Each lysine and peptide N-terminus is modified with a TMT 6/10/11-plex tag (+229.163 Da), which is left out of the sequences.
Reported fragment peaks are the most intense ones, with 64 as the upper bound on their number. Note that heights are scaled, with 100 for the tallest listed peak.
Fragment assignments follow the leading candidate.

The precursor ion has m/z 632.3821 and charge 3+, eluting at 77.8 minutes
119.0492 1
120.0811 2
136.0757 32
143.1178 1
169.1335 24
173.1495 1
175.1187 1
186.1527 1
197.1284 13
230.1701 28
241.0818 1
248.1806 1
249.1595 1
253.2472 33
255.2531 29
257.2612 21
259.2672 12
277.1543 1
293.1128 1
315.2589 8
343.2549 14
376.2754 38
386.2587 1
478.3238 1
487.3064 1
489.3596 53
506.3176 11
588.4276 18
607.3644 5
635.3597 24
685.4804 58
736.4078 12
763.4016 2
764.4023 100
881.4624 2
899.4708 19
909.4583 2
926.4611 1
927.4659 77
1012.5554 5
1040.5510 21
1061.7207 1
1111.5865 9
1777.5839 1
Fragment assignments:
- 764.4023: b4
- 927.4659: b5
- 685.4804: y4
- 489.3596: y2
- 376.2754: y1
- 136.0757: imm. Y
- 230.1701: tag ion
- 635.3597: b3
- 169.1335: VP-CO internal
- 1040.5510: b6
- 899.4708: a5
- 588.4276: y3
- 343.2549: b1
- 197.1284: VP internal
- 736.4078: a4
- 506.3176: b2
- 1111.5865: b7
- 315.2589: a1
- 607.3644: a3
- 1012.5554: a6
- 909.4583: b5-H2O
- 249.1595: YL-CO internal
- 293.1128: YE internal
- 478.3238: a2
- 277.1543: YL internal
Plausible peptides:
* IYEEYLAVPVIK (firm, 99%)
Modifications: only the fixed ones; Precursor error: +1.2 ppm; Intensity explained: 84%; Bond coverage: 11 of 11; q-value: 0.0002; Order not fixed by the main ion series: none

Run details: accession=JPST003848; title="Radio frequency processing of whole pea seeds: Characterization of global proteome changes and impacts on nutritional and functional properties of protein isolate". Source organism: Lathyrus oleraceus subsp. oleraceus. Conditions of this sample: material: seed protein isolate. Proteolysis was carried out with trypsin. Recorded on Q Exactive.